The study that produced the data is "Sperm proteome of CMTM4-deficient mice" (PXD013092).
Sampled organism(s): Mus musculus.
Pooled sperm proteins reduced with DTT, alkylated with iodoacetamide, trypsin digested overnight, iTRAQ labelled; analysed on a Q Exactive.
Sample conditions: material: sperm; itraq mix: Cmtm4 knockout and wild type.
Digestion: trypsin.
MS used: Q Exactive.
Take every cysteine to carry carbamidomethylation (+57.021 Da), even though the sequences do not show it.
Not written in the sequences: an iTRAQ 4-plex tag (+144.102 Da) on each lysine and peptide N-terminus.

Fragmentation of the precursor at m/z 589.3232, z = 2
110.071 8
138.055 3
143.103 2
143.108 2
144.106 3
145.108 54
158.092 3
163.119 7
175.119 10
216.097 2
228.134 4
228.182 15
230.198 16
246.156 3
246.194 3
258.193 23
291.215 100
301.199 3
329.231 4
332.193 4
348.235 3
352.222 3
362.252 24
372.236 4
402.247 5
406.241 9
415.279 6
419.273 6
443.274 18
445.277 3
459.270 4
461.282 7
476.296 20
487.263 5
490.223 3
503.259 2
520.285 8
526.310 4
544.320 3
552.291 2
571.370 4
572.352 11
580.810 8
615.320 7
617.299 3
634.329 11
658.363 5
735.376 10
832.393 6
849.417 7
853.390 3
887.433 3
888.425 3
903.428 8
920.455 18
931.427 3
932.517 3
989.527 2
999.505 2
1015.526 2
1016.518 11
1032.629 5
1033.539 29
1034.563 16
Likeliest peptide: LANTNNDK, secure
Mods: only the fixed ones | Molecular formula: C43[13C]6H84N14[15N]2O17 | Monoisotopic mass: 1176.6342 Da | Precursor mass error: -2.0 ppm | Cleavages seen: 7 of 7 | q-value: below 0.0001 | Protein match: Outer dynein arm-docking complex subunit 2 (Odad2, B2RY50) | Residues: 923-930 | Taxon: Mus musculus | Measured neutral mass: 1176.632 Da | Order not fixed by the main ion series: none
Labelled peaks:
291.215 y1
406.241 y2
520.285 y3
634.329 y4
735.376 y5
849.417 y6
920.455 y7
258.193 b1
329.231 b2
443.274 b3
544.320 b4
658.363 b5
887.433 b7
503.259 y3-NH3
617.299 y4-NH3
832.393 y6-NH3
903.428 y7-NH3
526.310 b4-H2O
230.198 a1
415.279 a3
580.810 prec-NH3^2
216.097 int NT
145.108 whole tag